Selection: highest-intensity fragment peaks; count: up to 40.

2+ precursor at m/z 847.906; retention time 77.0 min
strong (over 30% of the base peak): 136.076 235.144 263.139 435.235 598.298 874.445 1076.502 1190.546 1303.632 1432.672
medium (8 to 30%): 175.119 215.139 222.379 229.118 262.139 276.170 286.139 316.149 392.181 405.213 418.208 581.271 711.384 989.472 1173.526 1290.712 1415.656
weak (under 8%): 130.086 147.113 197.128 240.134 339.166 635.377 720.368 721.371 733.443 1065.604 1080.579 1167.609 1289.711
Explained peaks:
136.076: imm(Y)
175.119: y1+
229.118: internal VE
235.144: a2+
263.139: b2+
392.181: b3+
418.208: y3-NH3+
435.235: y3+
581.271: y4-NH3+
598.298: y4+
711.384: y5+
874.445: y6+
989.472: y7+
1076.502: y8+
1173.526: y9-NH3+
1190.546: y9+
1303.632: y10+
1415.656: y11-NH3+
1432.672: y11+
Putative IDs:
1. YVELNSDYIYPYR, 99%
PTMs: none | Elemental formula: C80H111N17O24 | Explained intensity: 77% | Bond coverage: 10 of 12 | Measured neutral mass: 1693.797 Da | Order taken from the database: Y1-V2, P11-Y12

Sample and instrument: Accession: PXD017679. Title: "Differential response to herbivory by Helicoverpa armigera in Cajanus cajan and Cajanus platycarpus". Biological source: Cajanus cajan. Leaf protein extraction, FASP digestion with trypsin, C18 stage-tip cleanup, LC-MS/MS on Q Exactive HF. The digest was prepared with trypsin. Acquisition instrument: Q Exactive HF.